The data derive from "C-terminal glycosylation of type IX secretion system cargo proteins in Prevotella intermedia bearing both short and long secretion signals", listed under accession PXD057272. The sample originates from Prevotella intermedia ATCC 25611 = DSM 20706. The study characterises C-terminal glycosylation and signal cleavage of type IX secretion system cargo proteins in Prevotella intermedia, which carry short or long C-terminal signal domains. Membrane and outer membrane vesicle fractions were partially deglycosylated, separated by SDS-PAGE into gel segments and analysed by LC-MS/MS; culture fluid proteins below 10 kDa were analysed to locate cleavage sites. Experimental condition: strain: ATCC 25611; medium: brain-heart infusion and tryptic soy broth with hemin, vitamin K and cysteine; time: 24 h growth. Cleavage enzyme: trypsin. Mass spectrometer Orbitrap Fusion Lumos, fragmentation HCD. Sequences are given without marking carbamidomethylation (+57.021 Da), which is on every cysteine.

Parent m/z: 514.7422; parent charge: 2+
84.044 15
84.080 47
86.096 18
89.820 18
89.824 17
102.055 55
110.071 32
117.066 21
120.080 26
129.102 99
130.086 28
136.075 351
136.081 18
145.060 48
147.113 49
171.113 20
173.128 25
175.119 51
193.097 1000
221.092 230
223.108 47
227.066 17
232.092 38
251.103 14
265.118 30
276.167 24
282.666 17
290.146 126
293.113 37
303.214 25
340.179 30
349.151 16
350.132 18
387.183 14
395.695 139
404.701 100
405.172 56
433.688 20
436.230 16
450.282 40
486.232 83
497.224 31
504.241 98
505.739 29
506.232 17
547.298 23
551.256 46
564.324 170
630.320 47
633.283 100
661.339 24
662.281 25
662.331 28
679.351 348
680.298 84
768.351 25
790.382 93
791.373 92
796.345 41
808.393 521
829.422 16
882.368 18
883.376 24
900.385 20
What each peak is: 147.113 (y1 +K); 303.214 (y2 +R); 450.282 (y3 +F); 564.324 (y4 +N); 282.666 (y4²⁺); 679.351 (y5 +D); 340.179 (y5²⁺); 808.393 (y6 +E); 404.701 (y6²⁺); 486.232 (y7²⁺ +Y); 221.092 (b2 +GY); 350.132 (b3 +E); 882.368 (b7); 129.102 (y1-H2O); 130.086 (y1-NH3); 547.298 (y4-NH3); 661.339 (y5-H2O); 662.331 (y5-NH3); 790.382 (y6-H2O); 791.373 (y6-NH3); 395.695 (y6-H2O²⁺); 193.097 (a2); 505.739 (precursor-H2O²⁺); 506.232 (precursor-NH3²⁺); 265.118 (YE-CO internal); 293.113 (YE internal); 84.044 (imm(E-H2O)); 84.080 (imm(K-NH3)); 102.055 (imm(E)); 120.080 (imm(F)); 136.075 (imm(Y))
Best hit: GYEDNFRK, very high, 99%
Mods: none
Formula: C45H65N13O15
Precursor error: -2.4 ppm
Neutral mass: 1027.470 Da